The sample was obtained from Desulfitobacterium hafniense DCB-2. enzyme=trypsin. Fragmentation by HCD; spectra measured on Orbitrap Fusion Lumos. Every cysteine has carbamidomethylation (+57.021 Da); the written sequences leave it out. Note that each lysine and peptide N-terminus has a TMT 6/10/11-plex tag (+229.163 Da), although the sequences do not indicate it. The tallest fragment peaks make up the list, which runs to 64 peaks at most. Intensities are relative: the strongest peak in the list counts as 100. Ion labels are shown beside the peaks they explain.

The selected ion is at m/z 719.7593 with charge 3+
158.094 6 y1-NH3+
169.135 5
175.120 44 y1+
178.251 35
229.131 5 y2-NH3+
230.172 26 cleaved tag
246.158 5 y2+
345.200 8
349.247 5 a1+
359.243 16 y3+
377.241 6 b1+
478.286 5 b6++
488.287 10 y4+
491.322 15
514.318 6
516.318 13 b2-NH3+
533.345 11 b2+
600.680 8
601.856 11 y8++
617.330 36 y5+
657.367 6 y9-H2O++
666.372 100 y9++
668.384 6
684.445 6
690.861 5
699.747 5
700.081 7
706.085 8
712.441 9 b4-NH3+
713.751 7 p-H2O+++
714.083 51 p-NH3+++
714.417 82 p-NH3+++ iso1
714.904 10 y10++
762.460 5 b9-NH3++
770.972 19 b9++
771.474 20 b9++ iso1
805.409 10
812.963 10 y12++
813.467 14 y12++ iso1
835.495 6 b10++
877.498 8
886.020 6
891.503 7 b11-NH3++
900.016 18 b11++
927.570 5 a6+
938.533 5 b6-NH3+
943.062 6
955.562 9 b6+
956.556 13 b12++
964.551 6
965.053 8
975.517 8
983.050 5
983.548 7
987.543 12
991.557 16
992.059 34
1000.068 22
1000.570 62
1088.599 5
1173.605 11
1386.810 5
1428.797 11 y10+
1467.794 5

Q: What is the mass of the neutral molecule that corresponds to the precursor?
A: 2156.256 Da. Working: subtract the proton mass 1.00728 from the m/z, then multiply by 3.

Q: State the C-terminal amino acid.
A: Residue: arginine (R).

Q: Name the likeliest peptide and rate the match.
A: FRPVPEIKDEELAR
Probability: 99%

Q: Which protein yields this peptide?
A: Alkaline-shock protein (Dhaf_3506, B8FQ63), residues 117 to 130.

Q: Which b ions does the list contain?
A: b1, b2, b6, b9, b10, b11 and b12.

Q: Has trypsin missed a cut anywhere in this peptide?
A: 1, namely after K8.